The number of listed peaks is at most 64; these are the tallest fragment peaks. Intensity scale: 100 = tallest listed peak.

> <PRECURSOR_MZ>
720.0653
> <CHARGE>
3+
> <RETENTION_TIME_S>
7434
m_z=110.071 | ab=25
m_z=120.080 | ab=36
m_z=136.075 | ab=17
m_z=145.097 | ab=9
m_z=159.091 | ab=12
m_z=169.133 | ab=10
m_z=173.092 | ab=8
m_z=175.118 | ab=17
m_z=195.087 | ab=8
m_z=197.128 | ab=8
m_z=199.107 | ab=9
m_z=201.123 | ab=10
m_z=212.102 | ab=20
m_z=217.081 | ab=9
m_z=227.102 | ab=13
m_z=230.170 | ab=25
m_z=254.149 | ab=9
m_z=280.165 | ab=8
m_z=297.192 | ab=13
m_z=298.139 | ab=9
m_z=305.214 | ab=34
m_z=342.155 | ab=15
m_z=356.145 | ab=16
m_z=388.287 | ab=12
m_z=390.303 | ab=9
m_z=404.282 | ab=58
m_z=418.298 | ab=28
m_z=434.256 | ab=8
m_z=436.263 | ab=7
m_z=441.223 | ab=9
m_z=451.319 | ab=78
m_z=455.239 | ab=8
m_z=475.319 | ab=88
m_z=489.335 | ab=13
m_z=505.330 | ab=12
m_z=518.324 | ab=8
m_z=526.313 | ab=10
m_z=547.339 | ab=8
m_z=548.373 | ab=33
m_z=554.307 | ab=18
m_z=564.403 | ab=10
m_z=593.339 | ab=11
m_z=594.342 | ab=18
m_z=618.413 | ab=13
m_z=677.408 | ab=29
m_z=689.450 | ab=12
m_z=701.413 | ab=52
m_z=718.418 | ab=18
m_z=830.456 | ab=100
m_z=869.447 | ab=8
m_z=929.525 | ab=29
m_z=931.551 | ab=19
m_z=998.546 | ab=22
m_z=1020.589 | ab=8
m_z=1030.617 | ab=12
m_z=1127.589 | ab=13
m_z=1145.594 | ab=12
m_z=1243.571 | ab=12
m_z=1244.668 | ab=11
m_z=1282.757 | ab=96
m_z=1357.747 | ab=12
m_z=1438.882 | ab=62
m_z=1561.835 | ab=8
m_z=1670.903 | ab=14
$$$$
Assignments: b1 +[TMTpro]-V (404.282); b2 +A (475.319); b4 +PE (701.413); b5 +E (830.456); b6 +V (929.525); b8 +SE (1145.594); b9 +V (1244.668); b10 +I (1357.747); b12 +FG (1561.835); b7-H2O (998.546); b8-H2O (1127.589); int(APE) (298.139); int(FGH) (342.155); int(PEE) (356.145); int(FGHV) (441.223); int(IFGH) (455.239); immonium H (110.071); immonium F (120.080); cleaved tag (305.214)
Candidate: [TMTpro]-VAPEEVSEVIFGHVLTAG (confidence 99%)
PTMs: a TMTpro tag on the N-terminus
Monoisotopic mass: 2157.1642 Da
Mass error: +4.6 ppm
Backbone bonds with an ion: 9 of 17
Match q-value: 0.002
Precursor neutral mass: 2157.174 Da
Order not shown by the fragments: P3-E4, S7-E8, F11-G12, H13-G18

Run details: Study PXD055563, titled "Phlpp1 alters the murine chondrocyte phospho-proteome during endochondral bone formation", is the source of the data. The sample analysed here came from Mus musculus. The sample: material: chondrocytes; extract: total protein (unenriched); fraction: 01. Protein cleavage by trypsin. The data come from Orbitrap Fusion Lumos.